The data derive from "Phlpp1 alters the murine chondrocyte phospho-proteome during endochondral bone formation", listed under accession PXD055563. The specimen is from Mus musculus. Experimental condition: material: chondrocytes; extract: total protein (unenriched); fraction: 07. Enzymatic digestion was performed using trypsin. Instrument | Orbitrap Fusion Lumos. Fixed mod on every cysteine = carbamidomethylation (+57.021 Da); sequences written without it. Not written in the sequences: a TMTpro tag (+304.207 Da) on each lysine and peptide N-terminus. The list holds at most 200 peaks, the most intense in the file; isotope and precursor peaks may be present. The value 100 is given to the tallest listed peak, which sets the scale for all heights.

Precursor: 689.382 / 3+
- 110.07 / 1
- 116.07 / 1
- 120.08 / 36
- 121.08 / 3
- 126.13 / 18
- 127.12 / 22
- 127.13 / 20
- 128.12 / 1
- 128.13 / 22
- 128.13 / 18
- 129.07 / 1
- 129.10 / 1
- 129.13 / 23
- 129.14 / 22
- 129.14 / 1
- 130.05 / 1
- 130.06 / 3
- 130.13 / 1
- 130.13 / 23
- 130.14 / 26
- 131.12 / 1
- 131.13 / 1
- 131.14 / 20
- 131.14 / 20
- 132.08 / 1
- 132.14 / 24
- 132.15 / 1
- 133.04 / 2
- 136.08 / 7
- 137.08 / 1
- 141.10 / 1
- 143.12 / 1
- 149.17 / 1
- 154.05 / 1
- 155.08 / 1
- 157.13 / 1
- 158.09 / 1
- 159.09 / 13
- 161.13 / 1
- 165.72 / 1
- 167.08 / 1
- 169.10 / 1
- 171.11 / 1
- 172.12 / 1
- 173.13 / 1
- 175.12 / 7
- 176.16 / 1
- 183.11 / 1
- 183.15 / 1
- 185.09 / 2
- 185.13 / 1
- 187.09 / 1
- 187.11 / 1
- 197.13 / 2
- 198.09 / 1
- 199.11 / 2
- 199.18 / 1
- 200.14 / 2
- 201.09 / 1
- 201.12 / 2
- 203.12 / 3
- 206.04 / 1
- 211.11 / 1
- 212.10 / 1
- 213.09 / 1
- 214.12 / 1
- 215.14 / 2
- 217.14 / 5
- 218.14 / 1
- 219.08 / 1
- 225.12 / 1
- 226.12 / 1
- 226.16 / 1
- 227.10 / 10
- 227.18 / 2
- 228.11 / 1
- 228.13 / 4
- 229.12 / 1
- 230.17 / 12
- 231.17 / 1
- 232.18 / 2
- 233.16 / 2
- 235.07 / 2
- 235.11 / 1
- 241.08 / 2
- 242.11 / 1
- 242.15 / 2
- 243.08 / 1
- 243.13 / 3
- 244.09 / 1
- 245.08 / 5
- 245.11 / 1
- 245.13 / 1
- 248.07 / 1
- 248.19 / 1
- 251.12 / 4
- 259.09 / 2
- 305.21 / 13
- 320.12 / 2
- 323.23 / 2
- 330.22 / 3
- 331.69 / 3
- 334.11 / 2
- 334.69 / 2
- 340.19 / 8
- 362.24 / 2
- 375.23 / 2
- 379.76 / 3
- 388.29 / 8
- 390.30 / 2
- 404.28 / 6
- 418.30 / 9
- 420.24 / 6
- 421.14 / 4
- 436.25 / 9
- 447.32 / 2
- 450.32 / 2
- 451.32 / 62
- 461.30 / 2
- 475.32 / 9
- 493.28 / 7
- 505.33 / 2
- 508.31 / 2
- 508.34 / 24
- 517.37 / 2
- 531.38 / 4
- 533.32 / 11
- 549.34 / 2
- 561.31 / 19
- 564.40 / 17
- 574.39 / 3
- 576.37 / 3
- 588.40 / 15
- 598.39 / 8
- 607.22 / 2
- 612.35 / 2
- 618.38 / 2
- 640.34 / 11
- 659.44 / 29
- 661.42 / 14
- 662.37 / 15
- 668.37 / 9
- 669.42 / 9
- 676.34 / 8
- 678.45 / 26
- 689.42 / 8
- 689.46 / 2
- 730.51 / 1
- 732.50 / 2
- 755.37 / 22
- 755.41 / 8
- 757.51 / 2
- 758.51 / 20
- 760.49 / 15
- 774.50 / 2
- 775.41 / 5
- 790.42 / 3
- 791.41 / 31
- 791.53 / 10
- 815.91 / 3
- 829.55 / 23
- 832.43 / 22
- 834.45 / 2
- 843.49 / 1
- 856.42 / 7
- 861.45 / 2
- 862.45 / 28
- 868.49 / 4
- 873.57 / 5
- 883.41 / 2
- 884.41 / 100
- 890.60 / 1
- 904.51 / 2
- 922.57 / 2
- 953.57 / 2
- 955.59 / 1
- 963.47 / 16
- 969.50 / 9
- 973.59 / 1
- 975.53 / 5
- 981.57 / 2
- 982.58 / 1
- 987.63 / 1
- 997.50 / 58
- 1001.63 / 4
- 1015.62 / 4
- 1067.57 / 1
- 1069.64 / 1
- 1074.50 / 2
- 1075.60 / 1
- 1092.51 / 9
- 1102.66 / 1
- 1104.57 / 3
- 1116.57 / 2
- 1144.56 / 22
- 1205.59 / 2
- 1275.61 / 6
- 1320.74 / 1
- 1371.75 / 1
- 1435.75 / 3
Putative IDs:
1. MGFDEIFMINLK	99%
Chemical formula: C83[13C]14H154N16[15N]4O24S2
Monoisotopic mass: 2065.1237 Da
Explained intensity: 54%
Bonds covered: 11 of 11
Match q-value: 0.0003
Protein: Procollagen galactosyltransferase 2 (Colgalt2, Q6NVG7)
Protein positions: 338-349
Species: Mus musculus
Precursor neutral mass: 2065.124 Da
Peak annotations:
imm F 120.08
imm F M+1 121.08
reporter ion 126.13
reporter ion 127.12
reporter ion 127.13
reporter ion 128.12
reporter ion 128.13
reporter ion 128.13
reporter ion 129.13
reporter ion 129.14
reporter ion 129.14
reporter ion 130.13
reporter ion 130.13
reporter ion 130.14
reporter ion 131.13
reporter ion 131.14
reporter ion 131.14
reporter ion 132.14
reporter ion 132.15
internal IN-CO 200.14
internal EI-CO 215.14
internal MI-CO 217.14
internal MI-CO M+1 218.14
internal EI-H2O 225.12
y1^2+ 226.16
internal IN 228.13
internal EI 243.13
internal DE 245.08
internal MI 245.13
whole tag 305.21
internal GFD 320.12
b1 436.25
y1 451.32
b2 493.28
y2 564.40
a3 612.35
b3 640.34
y3-NH3 661.42
y3 678.45
b4 755.37
y4-NH3 774.50
y4 791.53
a5 856.42
b5 884.41
y5 922.57
a6 969.50
b6 997.50
y6 1069.64
a7 1116.57
b7 1144.56
b8 1275.61